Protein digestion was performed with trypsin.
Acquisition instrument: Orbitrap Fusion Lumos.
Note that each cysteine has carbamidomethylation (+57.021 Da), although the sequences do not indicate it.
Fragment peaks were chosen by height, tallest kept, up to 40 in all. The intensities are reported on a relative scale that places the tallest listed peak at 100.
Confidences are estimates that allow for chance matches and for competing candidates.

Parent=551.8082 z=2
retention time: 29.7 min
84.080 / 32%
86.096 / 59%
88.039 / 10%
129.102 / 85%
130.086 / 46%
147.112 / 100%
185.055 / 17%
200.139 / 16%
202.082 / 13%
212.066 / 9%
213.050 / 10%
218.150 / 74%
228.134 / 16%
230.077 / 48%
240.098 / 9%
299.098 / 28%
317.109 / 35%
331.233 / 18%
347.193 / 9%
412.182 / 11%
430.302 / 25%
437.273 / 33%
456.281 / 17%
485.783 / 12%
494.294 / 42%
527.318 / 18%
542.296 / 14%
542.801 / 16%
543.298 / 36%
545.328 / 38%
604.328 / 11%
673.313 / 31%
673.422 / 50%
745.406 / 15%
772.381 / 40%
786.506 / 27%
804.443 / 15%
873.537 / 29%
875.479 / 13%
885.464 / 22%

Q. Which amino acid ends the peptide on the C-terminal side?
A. Lysine, i.e. K.

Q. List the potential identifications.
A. {"DNSLKDVLAK": 0.99}

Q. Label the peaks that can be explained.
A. 147.112 y1, 218.150 y2, 331.233 y3, 430.302 y4, 545.328 y5, 673.422 y6, 786.506 y7, 873.537 y8, 437.273 y8 2+, 494.294 y9 2+, 230.077 b2, 317.109 b3, 673.313 b6, 772.381 b7, 885.464 b8, 129.102 y1-H2O, 130.086 y1-NH3, 200.139 y2-H2O, 527.318 y5-H2O, 485.783 y9-NH3 2+, 212.066 b2-H2O, 213.050 b2-NH3, 299.098 b3-H2O, 412.182 b4-H2O, 88.039 a1, 202.082 a2, 542.801 p-H2O 2+, 543.298 p-NH3 2+, 456.281 internal LKDV, 84.080 K-NH3 immonium, 86.096 L/I immonium

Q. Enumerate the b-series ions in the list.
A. b2, b3, b6, b7 and b8.